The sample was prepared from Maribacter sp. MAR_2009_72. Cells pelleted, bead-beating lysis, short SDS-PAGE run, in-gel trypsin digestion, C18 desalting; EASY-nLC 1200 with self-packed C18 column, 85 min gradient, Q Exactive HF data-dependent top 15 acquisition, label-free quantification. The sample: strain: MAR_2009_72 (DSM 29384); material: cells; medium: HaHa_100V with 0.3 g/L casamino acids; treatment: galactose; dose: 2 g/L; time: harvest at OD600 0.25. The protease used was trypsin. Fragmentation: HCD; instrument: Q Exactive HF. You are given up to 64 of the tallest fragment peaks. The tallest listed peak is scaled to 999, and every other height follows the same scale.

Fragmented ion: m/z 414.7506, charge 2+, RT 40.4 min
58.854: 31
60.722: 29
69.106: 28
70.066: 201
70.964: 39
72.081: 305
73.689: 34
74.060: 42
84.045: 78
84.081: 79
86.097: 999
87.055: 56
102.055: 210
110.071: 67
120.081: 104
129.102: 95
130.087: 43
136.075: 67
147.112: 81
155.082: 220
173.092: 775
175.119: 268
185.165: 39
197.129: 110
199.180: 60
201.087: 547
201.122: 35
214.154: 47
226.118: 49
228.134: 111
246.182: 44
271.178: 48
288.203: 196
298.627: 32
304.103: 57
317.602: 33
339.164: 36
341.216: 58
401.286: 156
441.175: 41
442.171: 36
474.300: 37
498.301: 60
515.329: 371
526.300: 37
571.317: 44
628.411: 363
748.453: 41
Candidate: AELNILR (moderate, 70%); else AEINILR (very weak, 25%)
Leucine and isoleucine cannot be told apart here.
Precursor neutral mass: 827.487 Da
Fragment assignments under the best match: 84.045 [Imm-E-H2O], 86.097 [Imm-L/I], 87.055 [Imm-N], 102.055 [Imm-E], 173.092 [a(2)], 175.119 [y(1)], 201.087 [b(2)], 228.134 [internal-LN], 271.178 [y(2)-NH3], 288.203 [y(2)], 341.216 [internal-LNI], 401.286 [y(3)], 498.301 [y(4)-NH3], 515.329 [y(4)], 628.411 [y(5)]